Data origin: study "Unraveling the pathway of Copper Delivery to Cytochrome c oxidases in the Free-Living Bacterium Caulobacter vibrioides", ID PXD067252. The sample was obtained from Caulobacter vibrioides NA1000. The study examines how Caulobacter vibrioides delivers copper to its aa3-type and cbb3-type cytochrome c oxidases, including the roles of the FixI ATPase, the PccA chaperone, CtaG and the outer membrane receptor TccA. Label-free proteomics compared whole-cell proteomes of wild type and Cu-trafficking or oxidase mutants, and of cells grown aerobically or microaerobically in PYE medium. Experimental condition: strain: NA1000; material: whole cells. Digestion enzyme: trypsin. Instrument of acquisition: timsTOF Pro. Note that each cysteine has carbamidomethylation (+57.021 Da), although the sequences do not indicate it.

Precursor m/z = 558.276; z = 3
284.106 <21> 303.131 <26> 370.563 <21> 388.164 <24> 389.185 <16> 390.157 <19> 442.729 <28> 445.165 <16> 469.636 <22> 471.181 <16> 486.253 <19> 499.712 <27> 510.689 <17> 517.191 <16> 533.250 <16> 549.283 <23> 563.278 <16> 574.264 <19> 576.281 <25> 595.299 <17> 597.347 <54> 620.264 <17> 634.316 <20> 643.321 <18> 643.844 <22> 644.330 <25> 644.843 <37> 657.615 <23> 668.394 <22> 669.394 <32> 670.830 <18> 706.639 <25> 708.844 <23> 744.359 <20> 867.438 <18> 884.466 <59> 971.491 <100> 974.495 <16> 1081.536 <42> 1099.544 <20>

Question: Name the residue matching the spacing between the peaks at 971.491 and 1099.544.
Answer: The interval measures 128.053 and matches glutamine (Q), residue mass 128.059.

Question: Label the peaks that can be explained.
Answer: 303.131 internal-SQS | 388.164 b4 | 389.185 internal-AMVS | 442.729 y8++ | 486.253 y9++ | 574.264 b6 | 597.347 y5 | 634.316 y12-H2O++ | 643.321 y12++ | 668.394 y6 | 708.844 y13++ | 744.359 y14++ | 867.438 y8-NH3 | 884.466 y8 | 971.491 y9 | 1081.536 y10-H2O | 1099.544 y10

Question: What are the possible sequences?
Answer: NAAMVSQSTDATHALR
Estimated probability: 0.99

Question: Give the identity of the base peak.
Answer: The signal at m/z 971.491 corresponds to y9, namely the last 9 residues (STDATHALR), charge 1+.

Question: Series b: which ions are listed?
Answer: b4 and b6.